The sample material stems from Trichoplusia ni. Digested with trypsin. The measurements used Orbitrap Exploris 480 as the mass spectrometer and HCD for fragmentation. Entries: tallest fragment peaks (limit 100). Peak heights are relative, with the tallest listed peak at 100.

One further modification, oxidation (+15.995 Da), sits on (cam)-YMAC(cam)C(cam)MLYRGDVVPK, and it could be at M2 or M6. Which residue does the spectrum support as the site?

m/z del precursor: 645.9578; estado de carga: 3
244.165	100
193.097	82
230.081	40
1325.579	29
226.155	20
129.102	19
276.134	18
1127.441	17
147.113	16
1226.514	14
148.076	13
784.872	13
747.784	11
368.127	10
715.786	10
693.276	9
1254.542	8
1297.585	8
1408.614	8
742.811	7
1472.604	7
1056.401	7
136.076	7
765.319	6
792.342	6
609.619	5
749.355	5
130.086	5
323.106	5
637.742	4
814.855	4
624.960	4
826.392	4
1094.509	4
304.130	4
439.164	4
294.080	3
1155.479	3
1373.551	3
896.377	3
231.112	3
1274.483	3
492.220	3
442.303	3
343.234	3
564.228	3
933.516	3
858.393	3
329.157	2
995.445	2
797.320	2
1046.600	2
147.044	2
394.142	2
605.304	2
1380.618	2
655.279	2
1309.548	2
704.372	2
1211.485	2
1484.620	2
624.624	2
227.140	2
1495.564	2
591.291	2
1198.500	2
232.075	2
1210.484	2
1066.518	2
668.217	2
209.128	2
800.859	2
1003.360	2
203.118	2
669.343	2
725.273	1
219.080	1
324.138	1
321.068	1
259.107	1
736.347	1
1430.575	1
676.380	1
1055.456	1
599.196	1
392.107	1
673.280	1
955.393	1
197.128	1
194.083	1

The modified site is M2, giving (cam)-YM(ox)AC(cam)C(cam)MLYRGDVVPK. The site that agrees with b2+ at 368.127, y12++ at 749.355 and y13++ at 784.872 is M2 and not M6.

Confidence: highly likely, 90%
Matched peaks:
147.113 → y1+
244.165 → y2+
343.234 → y3+
442.303 → y4+
933.516 → y8+
1046.600 → y9+
669.343 → y11++
749.355 → y12++
784.872 → y13++
858.393 → y14++
368.127 → b2+
439.164 → b3+
599.196 → b4+
1003.360 → b7+
747.784 → b11++
797.320 → b12++
129.102 → y1-H2O+
130.086 → y1-NH3+
226.155 → y2-H2O+
227.140 → y2-NH3+
826.392 → y14-CH4SO++
304.130 → b2-CH4SO+
1430.575 → b11-CH4SO+
193.097 → a1+
624.624 → parent-CH4SO+++
197.128 → internal VP
219.080 → internal M(ox)A
232.075 → internal AC(cam)
321.068 → internal C(cam)C(cam)
329.157 → internal RGD
392.107 → internal AC(cam)C(cam)
492.220 → internal YRGD
136.076 → immonium Y
624.960 → parent-CH4SO+++ iso1